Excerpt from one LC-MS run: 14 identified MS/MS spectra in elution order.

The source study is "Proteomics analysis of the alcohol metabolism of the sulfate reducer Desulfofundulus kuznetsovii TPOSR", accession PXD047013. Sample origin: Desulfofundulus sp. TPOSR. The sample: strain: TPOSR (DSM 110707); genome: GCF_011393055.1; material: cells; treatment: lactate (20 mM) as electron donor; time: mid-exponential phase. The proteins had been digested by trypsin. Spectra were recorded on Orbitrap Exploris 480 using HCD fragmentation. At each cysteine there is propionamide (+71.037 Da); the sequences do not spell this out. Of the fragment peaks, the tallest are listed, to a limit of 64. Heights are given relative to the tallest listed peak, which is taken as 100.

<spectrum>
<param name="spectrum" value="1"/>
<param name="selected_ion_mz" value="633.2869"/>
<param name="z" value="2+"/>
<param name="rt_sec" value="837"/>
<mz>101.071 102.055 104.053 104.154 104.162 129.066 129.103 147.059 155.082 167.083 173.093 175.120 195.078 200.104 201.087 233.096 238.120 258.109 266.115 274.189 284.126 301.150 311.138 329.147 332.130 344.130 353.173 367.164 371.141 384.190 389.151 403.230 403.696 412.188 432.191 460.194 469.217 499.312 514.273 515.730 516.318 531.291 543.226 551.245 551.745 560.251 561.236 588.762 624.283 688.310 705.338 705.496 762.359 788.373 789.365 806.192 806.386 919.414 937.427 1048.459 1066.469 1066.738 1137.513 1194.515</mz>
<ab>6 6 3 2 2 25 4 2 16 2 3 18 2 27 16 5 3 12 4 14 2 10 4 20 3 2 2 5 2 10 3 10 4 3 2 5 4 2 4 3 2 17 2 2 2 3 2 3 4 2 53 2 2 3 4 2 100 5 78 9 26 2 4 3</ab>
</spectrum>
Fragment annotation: 175.120 y1 +R; 274.189 y2 +V; 403.230 y3 +E; 531.291 y4 +Q; 705.338 y5 +C; 353.173 y5++; 806.386 y6 +T; 403.696 y6++; 937.427 y7 +M; 469.217 y7++; 1066.469 y8 +E; 1137.513 y9 +A; 129.066 b2 +AG; 200.104 b3 +A; 329.147 b4 +E; 561.236 b6 +MT; 688.310 y5-NH3; 788.373 y6-H2O; 789.365 y6-NH3; 919.414 y7-H2O; 1048.459 y8-H2O; 560.251 y9-H2O++; 588.762 y10-H2O++; 311.138 b4-H2O; 543.226 b6-H2O; 101.071 a2; 301.150 a4; 624.283 prec-H2O++; 173.093 int AE-CO; 201.087 int AE; 233.096 int MT; 258.109 int QE; 332.130 int AEM; 389.151 int GAEM; 102.055 immonium E; 104.053 immonium M
Best match: AGAEMTCQEVR
Assignment confidence: 0.99
Monoisotopic mass: 1264.5540 Da | Order not fixed by the main ion series: A1-G2

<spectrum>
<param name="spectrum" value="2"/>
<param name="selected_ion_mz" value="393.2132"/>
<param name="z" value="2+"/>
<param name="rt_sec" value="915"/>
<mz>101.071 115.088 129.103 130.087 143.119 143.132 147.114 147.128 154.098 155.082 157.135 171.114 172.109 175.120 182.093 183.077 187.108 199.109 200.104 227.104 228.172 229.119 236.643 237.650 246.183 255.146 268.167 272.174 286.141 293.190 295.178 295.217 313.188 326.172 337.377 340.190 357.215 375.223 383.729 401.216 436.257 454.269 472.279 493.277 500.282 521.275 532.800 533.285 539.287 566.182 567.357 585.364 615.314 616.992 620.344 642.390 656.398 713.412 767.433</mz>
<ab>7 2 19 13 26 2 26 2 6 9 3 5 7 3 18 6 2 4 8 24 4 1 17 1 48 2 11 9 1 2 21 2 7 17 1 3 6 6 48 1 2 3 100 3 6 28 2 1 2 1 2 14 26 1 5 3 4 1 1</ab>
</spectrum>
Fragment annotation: 175.120 y1 +R; 272.174 y2 +P; 401.216 y3 +E; 500.282 y4 +V; 615.314 y5 +D; 171.114 b2 +GI; 286.141 b3 +D; 255.146 y2-NH3; 143.119 a2
Best match: GIDVEPR
Assignment confidence: 0.90
Monoisotopic mass: 784.4079 Da | Protein: Uncharacterized protein YPO0396 (SAMN02745219_02383, A0A1M6INZ1) | Order not fixed by the main ion series: G1-I2

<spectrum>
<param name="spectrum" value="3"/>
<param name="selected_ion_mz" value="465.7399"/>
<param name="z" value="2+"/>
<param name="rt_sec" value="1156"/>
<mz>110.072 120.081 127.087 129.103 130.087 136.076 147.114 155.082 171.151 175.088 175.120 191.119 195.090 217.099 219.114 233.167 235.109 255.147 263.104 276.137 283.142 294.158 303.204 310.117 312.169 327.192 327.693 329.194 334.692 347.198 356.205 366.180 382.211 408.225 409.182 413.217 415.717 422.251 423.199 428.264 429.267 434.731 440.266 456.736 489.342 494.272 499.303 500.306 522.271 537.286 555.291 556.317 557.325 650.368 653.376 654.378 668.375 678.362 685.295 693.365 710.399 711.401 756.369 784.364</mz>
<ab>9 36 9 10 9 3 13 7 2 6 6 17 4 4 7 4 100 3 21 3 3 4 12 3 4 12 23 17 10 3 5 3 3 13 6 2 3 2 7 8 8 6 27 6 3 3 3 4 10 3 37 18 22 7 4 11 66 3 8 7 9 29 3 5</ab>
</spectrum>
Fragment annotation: 147.114 y1 +K; 303.204 y3 +GV; 440.266 y4 +H; 555.291 y5 +D; 668.375 y6 +L; 334.692 y6++; 408.225 y7++ +F; 263.104 b2 +DF; 685.295 b6; 784.364 b7 +V; 129.103 y1-H2O; 130.087 y1-NH3; 422.251 y4-H2O; 537.286 y5-H2O; 650.368 y6-H2O; 235.109 a2; 756.369 a7; 456.736 prec-H2O++; 195.090 int HG; 294.158 int HGV; 310.117 int DHG; 366.180 int LDH; 409.182 int DHGV; 423.199 int LDHG; 110.072 immonium H; 120.081 immonium F
Best match: DFLDHGVK
Assignment confidence: 0.99
Monoisotopic mass: 929.4607 Da | Order not fixed by the main ion series: none

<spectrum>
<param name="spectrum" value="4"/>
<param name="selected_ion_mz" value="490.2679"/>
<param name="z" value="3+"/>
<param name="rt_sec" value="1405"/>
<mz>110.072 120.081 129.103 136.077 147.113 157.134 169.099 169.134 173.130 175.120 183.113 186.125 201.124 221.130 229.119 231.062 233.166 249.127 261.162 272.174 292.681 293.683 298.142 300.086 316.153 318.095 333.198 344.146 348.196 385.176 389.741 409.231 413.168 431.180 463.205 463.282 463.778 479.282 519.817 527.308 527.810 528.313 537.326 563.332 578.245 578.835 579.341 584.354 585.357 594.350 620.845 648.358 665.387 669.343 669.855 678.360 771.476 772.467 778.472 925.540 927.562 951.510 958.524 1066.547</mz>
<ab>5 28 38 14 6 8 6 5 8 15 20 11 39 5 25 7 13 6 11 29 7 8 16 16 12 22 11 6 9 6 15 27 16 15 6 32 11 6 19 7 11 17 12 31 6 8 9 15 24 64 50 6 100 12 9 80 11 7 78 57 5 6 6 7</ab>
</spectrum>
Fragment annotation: 175.120 y1 +R; 272.174 y2 +P; 409.231 y3 +H; 537.326 y4 +K; 594.350 y5 +G; 665.387 y6 +A; 333.198 y6++; 778.472 y7 +L; 389.741 y7++; 925.540 y8 +F; 519.817 y9++ +L; 563.332 y10++ +S; 620.845 y11++ +D; 678.360 y12++ +D; 229.119 b2 +LD; 344.146 b3 +D; 431.180 b4 +S; 648.358 y6-NH3; 669.855 y12-NH3++; 413.168 b4-H2O; 201.124 a2; 316.153 a3; 186.125 int GK; 231.062 int DD; 233.166 int LF-CO; 261.162 int LF; 300.086 int DDS-H2O; 318.095 int DDS; 348.196 int SLF; 110.072 immonium H; 120.081 immonium F
Best match: LDDSLFLAGKHPR
Assignment confidence: 0.90
Monoisotopic mass: 1467.7834 Da | Protein: Uncharacterized protein YPO0396 (SAMN02745219_02383, A0A1M6INZ1) | Order not fixed by the main ion series: none

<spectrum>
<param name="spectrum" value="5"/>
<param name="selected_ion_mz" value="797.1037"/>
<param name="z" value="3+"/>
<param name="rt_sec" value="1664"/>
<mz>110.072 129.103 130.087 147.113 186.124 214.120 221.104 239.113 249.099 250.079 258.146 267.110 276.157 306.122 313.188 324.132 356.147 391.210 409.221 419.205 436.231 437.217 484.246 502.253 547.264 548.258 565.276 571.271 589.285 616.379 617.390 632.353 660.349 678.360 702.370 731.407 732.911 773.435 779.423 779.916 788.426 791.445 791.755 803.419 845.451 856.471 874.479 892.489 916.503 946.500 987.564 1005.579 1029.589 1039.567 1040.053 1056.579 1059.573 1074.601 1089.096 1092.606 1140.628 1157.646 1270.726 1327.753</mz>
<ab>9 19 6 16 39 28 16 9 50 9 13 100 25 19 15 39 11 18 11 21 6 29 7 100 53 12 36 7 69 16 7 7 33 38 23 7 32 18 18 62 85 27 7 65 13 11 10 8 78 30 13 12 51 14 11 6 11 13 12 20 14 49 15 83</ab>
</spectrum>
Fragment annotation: 616.379 y6; 731.407 y7 +D; 845.451 y8 +N; 946.500 y9 +T; 214.120 b2 +NV; 313.188 b3 +V; 186.124 a2
Best match: NVVLEKKFGSPMITNDGVTIAR
Assignment confidence: 0.90
Monoisotopic mass: 2388.2835 Da | Order not fixed by the main ion series: N1-V2, L4-I13, G17-R22
Likely co-fragmented peptide: EHGLQIITLSPEEK, charge 2, m/z 797.43; its peaks: 147.113 y1; 267.110 b2; 276.157 y2; 324.132 b3; 437.217 b4; 502.253 y4; 565.276 b5; 589.285 y5; 678.360 b6; 702.370 y6; 791.445 b7; 803.419 y7; 892.489 b8; 916.503 y8; 1005.579 b9; 1029.589 y9; 1092.606 b10; 1157.646 y10; 1270.726 y11; 1327.753 y12

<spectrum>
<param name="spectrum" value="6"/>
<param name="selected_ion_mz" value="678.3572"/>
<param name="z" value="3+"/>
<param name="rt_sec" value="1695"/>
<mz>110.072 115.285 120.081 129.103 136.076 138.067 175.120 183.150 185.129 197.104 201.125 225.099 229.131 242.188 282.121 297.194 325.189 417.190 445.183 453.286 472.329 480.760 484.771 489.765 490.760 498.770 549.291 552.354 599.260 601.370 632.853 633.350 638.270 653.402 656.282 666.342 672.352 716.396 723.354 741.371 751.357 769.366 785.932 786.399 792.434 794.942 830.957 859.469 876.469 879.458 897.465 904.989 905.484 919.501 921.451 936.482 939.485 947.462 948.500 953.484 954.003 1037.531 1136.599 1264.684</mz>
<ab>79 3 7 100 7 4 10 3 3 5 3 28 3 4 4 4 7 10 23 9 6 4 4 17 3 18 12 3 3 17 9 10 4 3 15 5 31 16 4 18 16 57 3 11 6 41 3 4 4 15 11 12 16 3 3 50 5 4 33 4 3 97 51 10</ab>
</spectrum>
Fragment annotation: 175.120 y1 +R; 472.329 y4 +LLA; 601.370 y5 +E; 716.396 y6 +D; 879.458 y7 +Y; 936.482 y8 +G; 1037.531 y9 +T; 1136.599 y10 +V; 1264.684 y11 +K; 632.853 y11++; 794.942 y15++; 876.469 y16++ +Y; 904.989 y17++ +G; 948.500 y18++ +S; 225.099 b2 +HS; 282.121 b3 +G; 445.183 b4 +Y; 599.260 b6 +PG; 656.282 b7 +G; 769.366 b8 +L; 897.465 b9 +K; 498.770 b10++ +V; 549.291 b11++ +T; 229.131 y2-NH3; 785.932 y15-H2O++; 939.485 y18-H2O++; 638.270 b7-H2O; 751.357 b8-H2O; 489.765 b10-H2O++; 921.451 b18-NH3++; 197.104 a2; 417.190 a4; 741.371 a8; 672.352 prec-H2O+++; 185.129 int LA; 201.125 int VT; 242.188 int LK; 325.189 int PGGL; 453.286 int PGGLK; 552.354 int PGGLKV; 110.072 immonium H; 136.076 immonium Y; 633.350 y11++ M+1; 905.484 y17++ M+1
Best match: HSGYPGGLKVTGYDELLAR
Assignment confidence: 0.99
Monoisotopic mass: 2032.0378 Da | Protein: Large ribosomal subunit protein uL13 (rplM, A0A1M6GB11) | Order not fixed by the main ion series: P5-G6, L16-A18

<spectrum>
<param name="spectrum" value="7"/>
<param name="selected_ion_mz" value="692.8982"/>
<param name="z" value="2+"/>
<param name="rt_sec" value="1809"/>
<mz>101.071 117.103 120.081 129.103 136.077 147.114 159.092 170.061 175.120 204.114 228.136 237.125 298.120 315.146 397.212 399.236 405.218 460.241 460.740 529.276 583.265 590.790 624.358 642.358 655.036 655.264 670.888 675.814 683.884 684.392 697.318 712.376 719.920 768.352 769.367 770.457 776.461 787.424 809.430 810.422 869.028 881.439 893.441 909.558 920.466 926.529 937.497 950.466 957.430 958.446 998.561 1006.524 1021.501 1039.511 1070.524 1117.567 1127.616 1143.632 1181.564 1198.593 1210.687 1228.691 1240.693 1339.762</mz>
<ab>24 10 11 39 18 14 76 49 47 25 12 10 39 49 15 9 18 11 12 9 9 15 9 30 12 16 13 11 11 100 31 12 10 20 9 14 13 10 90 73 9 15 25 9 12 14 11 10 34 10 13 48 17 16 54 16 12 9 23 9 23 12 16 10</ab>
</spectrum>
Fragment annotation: 175.120 y1 +R; 1228.691 y11; 399.236 b3 +RLE; 909.558 b8; 1210.687 b11 +ATE; 642.358 y6-H2O; 684.392 prec-NH3++
Best match: RLENLVALATER
Assignment confidence: 0.90
Monoisotopic mass: 1383.7834 Da | Protein: Nuclease SbcCD subunit C (SAMN02745219_01960, A0A1M6HAC5) | Order not fixed by the main ion series: L2-E3, N4-L8, A9-E11
Likely co-fragmented peptide: VQDGKIVVLEDLKLEQPR, charge 3, m/z 693.74; its peaks: 228.136 b2; 529.276 y4; 770.457 y6; 998.561 y8; 1127.616 y9; 1240.693 y10; 1339.762 y11

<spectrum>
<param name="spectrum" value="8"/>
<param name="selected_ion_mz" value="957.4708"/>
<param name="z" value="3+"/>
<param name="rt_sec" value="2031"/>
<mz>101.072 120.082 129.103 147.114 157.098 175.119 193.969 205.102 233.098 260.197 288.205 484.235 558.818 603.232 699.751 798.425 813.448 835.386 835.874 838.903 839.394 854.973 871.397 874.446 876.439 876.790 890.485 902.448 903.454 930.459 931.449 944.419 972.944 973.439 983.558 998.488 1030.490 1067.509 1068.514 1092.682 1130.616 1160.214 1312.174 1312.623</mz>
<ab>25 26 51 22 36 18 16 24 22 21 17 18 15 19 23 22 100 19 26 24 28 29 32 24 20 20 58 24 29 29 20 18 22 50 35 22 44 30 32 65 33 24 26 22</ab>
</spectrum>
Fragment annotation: 147.114 y1 +K; 260.197 y2 +I; 813.448 y8; 983.558 y10 +GL; 1130.616 y11 +F; 902.448 y17++; 233.098 b2 +TM; 930.459 b8; 1067.509 b9 +H; 835.386 b14++; 944.419 b16++ +AF; 972.944 b17++ +G; 129.103 y1-H2O; 1068.514 y20-NH3++; 205.102 a2; 101.072 immonium Q; 120.082 immonium F
Best match: TMQGYHVLHPM[Oxidation]GWDAFGLPAENAAIK
Assignment confidence: 0.90
Monoisotopic mass: 2869.3680 Da | Protein: Leucine--tRNA ligase (leuS, A0A1M6FH36) | Order not fixed by the main ion series: T1-M2, Q3-L8, P10-D14, P19-A24

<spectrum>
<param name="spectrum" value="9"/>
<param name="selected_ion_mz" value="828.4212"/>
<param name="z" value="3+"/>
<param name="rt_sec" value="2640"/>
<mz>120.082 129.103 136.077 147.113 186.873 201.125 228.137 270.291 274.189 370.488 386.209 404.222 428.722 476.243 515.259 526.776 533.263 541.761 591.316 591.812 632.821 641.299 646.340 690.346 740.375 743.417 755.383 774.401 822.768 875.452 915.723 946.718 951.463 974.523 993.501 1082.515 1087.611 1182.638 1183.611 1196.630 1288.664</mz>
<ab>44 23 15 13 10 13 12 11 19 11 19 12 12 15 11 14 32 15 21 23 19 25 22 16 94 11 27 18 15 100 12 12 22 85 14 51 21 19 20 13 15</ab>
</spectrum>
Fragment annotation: 147.113 y1 +K; 404.222 y3 +EQ; 533.263 y4 +E; 646.340 y5 +L; 774.401 y6 +Q; 875.452 y7 +T; 974.523 y8 +V; 1087.611 y9 +L; 1288.664 y11 +SN; 641.299 b5; 740.375 b6 +V; 951.463 b9 +PGG; 476.243 b9++; 1082.515 b10 +M; 541.761 b10++; 755.383 b14++; 129.103 y1-H2O; 386.209 y3-H2O; 1183.611 y10-H2O; 632.821 b12-H2O++; 201.125 int IS; 228.137 int QV; 120.082 immonium F
Best match: VFEHQVPGGMISNLVTQLEEQK
Assignment confidence: 0.90
Monoisotopic mass: 2482.2526 Da | Order not fixed by the main ion series: V1-Q5, P7-G9, S12-N13, E20-Q21

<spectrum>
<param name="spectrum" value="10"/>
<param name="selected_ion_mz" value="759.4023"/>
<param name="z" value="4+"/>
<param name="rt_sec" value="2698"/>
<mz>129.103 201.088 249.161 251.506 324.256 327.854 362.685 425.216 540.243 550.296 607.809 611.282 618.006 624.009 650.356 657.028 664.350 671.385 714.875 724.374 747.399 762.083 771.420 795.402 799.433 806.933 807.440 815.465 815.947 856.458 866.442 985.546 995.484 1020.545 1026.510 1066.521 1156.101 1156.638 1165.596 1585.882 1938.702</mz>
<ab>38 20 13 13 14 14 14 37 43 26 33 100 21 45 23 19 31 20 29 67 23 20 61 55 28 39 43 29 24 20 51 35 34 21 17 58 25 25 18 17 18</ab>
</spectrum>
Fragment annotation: 425.216 y3 +YSR; 540.243 y4 +D; 611.282 y5 +A; 724.374 y6 +L; 362.685 y6++; 795.402 y7 +A; 866.442 y8 +A; 995.484 y9 +E; 1066.521 y10 +A; 1165.596 y11 +V; 799.433 b7; 856.458 b8 +G; 550.296 b10++ +KD; 607.809 b11++ +D; 664.350 b12++ +I; 714.875 b13++ +T; 771.420 b14++ +L; 806.933 b15++ +A; 624.009 b17+++ +KE; 657.028 b18+++ +V; 1020.545 b19++ +A; 747.399 b21+++ +EA; 1156.101 b22++ +A; 201.088 int AE; 807.440 b15++ M+1
Best match: RIGIETEGKDDITLAKEVAEAALADYSR
Assignment confidence: 0.99
Monoisotopic mass: 3033.5619 Da | Protein: Carbon monoxide dehydrogenase (SAMN02745219_00985, A0A1M6DNM0) | Order not fixed by the main ion series: R1-E7, K9-D10, K16-E17, Y26-R28

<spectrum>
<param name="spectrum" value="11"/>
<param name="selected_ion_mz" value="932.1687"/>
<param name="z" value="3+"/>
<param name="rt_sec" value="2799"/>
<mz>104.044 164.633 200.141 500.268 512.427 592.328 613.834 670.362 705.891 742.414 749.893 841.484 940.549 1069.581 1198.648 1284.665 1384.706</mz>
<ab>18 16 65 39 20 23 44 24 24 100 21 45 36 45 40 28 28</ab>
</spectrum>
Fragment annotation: 742.414 y6; 841.484 y7 +V; 940.549 y8 +V; 1069.581 y9 +E; 1198.648 y10 +E; 1384.706 y11 +W; 613.834 b12++; 670.362 b13++ +I; 705.891 b14++ +A; 200.141 a2
Best match: NIPGVHGVHIMAIAWEEVVPEIVER
Assignment confidence: 0.90
Monoisotopic mass: 2793.4636 Da | Protein: Methylenetetrahydrofolate reductase (SAMN02745219_00964, A0A1M6DLP4) | Order not fixed by the main ion series: N1-A12, P20-R25

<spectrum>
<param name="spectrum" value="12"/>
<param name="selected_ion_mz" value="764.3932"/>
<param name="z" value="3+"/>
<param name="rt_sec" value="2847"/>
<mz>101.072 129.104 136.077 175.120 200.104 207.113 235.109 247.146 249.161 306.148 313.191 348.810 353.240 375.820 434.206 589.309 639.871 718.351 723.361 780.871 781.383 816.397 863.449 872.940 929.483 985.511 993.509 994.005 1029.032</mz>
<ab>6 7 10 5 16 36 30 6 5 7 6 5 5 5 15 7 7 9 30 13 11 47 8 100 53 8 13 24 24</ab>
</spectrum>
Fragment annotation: 175.120 y1 +R; 589.309 y4 +WVE; 718.351 y5 +E; 723.361 y12++; 780.871 y13++ +D; 816.397 y14++ +A; 872.940 y15++ +L; 929.483 y16++ +I; 993.509 y17++ +Q; 1029.032 y18++ +A; 235.109 b2 +SF; 306.148 b3 +A; 434.206 b4 +Q; 207.113 a2; 200.104 int AQ; 313.191 int AQI; 101.072 immonium Q; 994.005 y17++ M+1
Best match: SFAQILADATNGRIDEWVER
Assignment confidence: 0.99
Monoisotopic mass: 2290.1342 Da | Protein: DNA helicase HerA, contains HAS-barrel and ATPase domains (SAMN02745219_03189, A0A1M6LMF1) | Order not fixed by the main ion series: S1-F2, A9-D15, W17-E19

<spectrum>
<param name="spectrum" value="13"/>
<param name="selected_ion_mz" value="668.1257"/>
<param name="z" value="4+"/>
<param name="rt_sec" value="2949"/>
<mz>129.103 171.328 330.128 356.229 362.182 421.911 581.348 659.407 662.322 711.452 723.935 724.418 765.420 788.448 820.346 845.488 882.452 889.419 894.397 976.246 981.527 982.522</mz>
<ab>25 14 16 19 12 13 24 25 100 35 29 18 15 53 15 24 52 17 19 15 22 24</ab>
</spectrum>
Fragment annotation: 711.452 y6; 356.229 y6++; 659.407 y11++; 723.935 y12++ +E; 788.448 y13++ +E; 581.348 b5; 882.452 b7 +WD; 981.527 b8 +V; 982.522 b8 M+1
Best match: VRPEVWDVLEEVIKEHPVLLNR
Assignment confidence: 0.90
Monoisotopic mass: 2668.4701 Da | Protein: DNA-directed RNA polymerase subunit beta' (rpoC, A0A1M6LZ86) | Order not fixed by the main ion series: V1-V5, W6-D7, V12-H16, P17-R22

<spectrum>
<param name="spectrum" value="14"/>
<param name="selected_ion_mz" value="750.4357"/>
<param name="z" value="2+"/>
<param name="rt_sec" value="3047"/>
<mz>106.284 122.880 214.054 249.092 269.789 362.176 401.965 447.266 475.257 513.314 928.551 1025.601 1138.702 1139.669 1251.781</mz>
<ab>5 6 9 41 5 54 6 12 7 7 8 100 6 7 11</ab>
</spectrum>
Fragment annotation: 928.551 y8; 1025.601 y9 +P; 513.314 y9++; 1138.702 y10 +L; 1251.781 y11 +L; 249.092 b2 +TM[Oxidation]; 362.176 b3 +L; 475.257 b4 +L; 447.266 a4
Best match: TM[Oxidation]LLPGLLEVLER
Assignment confidence: 0.90
Monoisotopic mass: 1498.8429 Da | Protein: Phenylalanine--tRNA ligase beta subunit (pheT, A0A1M6F6K9) | Order not fixed by the main ion series: T1-M2, G6-R13